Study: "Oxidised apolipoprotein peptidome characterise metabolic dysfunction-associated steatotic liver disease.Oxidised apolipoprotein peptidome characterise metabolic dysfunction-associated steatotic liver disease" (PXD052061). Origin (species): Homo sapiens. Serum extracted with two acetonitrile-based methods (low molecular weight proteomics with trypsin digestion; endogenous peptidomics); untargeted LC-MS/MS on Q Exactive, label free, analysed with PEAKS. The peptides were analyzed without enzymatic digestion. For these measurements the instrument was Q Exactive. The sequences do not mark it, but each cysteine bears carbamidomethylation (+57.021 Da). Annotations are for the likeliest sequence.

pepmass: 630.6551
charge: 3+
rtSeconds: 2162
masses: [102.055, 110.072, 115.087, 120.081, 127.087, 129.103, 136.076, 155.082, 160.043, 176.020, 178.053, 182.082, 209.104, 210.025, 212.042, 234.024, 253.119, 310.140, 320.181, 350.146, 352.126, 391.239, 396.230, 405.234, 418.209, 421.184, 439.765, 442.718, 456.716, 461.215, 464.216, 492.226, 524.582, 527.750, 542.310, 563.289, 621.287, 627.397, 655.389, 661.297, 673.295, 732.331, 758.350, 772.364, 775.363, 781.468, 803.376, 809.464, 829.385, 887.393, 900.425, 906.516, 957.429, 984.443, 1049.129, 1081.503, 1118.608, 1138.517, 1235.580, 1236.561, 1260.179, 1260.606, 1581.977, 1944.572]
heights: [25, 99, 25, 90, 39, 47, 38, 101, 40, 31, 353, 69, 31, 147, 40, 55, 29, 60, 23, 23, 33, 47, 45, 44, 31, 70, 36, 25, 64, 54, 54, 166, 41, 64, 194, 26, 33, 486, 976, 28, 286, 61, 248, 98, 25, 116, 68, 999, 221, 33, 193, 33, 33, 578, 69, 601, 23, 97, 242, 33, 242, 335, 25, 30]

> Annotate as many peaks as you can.
mz,ion
182.08,y1 +Y
253.12,y2 +A
461.22,y4 +HA
673.30,y6 +PD
772.36,y7 +V
887.39,y8 +D
984.44,y9 +P
1081.50,y10 +P
1138.52,y11 +G
1235.58,y12 +P
542.31,b5
655.39,b6 +L
809.46,b8 +PG
405.23,b8 2+
906.52,b9 +P
1118.61,b11 +PD
396.23,b8-H2O 2+
627.40,a6
781.47,a8
127.09,internal PG-CO
155.08,internal PG
209.10,internal HA
310.14,internal PPD
350.15,internal PDH
421.18,internal PDHA
464.22,internal PGPPD
621.29,internal PPDVPD
661.30,internal PDVPDH
110.07,immonium H
136.08,immonium Y

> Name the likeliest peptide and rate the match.
SRQLGLPGPPDVPDHAAY
Certainty: 99%

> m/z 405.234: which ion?
At m/z 405.234 the ion is b8 2+, which denotes the first 8 residues (SRQLGLPG), charge 2+.

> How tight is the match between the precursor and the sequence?
Theory gives m/z 630.6550; the error is then +0.2 ppm.